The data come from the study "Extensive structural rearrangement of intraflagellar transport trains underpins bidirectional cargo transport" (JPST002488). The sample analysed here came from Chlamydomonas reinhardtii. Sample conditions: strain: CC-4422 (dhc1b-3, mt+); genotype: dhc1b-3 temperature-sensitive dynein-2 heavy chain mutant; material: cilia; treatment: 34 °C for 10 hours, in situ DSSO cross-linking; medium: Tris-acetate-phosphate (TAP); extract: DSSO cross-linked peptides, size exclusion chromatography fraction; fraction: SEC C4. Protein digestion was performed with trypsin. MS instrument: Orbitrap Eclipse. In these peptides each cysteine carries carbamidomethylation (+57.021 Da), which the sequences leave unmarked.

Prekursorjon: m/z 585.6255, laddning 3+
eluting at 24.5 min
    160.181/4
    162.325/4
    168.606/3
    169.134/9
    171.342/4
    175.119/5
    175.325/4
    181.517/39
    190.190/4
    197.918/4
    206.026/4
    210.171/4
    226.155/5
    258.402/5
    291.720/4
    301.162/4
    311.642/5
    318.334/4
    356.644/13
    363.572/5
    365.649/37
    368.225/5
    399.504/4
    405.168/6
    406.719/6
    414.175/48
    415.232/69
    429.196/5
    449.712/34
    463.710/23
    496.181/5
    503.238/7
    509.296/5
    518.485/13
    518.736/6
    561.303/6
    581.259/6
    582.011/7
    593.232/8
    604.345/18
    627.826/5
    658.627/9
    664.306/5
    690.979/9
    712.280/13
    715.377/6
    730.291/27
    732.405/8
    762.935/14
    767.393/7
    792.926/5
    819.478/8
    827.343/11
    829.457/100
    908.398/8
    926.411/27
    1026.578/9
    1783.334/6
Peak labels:
ion	m/z
y6	604.345
y7 +Q	732.405
y8 +P	829.457
y8^2	415.232
b4	429.196
b7 +ADD	730.291
b7^2	365.649
b8 +P	827.343
b8^2	414.175
b9 +V	926.411
b9^2	463.710
y7-17	715.377
y8-17^2	406.719
b7-18	712.280
b7-18^2	356.644
b8-18^2	405.168
b9-18	908.398
int PGHADD	593.232
Best hit: HPGHADDPVPQGPFGVK
Match probability: 90%
Modified residues: none | Elemental formula: C79H115N23O23 | Theoretical neutral mass: 1753.8536 Da | Mass error: +0.6 ppm | Share of listed intensity explained: 60% | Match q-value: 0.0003 | Taxon: Chlamydomonas reinhardtii | Precursor neutral mass: 1753.855 Da | Stretches of unproven order: H1-H4, A5-D7, G12-K17